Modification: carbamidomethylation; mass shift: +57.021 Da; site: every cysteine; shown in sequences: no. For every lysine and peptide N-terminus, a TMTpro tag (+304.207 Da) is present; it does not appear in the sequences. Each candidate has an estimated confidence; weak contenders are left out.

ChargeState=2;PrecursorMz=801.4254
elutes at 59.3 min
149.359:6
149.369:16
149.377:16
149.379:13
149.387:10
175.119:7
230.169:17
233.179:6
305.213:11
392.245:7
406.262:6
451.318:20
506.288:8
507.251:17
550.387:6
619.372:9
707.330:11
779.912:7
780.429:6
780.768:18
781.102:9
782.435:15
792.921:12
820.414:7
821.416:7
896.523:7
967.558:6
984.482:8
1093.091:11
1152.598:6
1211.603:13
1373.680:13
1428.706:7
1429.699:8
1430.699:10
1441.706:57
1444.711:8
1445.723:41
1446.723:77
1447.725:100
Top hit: SNLYIAESTSGR
Est. probability: 0.90
PTMs: only the fixed ones; Precursor mass error: -1.2 ppm; Explained intensity: 15%; Cleavages seen: 7 of 11; Measured neutral mass: 1600.836 Da
Interpreted peaks: y5 = 507.251, b4 = 782.435, y7 = 707.330, intact tag = 305.213, b3 = 619.372, b2 = 506.288, b1 = 392.245, y1 = 175.119, y8 M+1 = 821.416, y8 = 820.414

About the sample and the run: The analysed material came from Homo sapiens. The sample: strain: GSC456; material: glioblastoma stem cells; health: glioblastoma; fraction: 04. The peptides come from proteins digested with trypsin. Mass spectrometer Orbitrap Fusion Lumos, fragmentation HCD.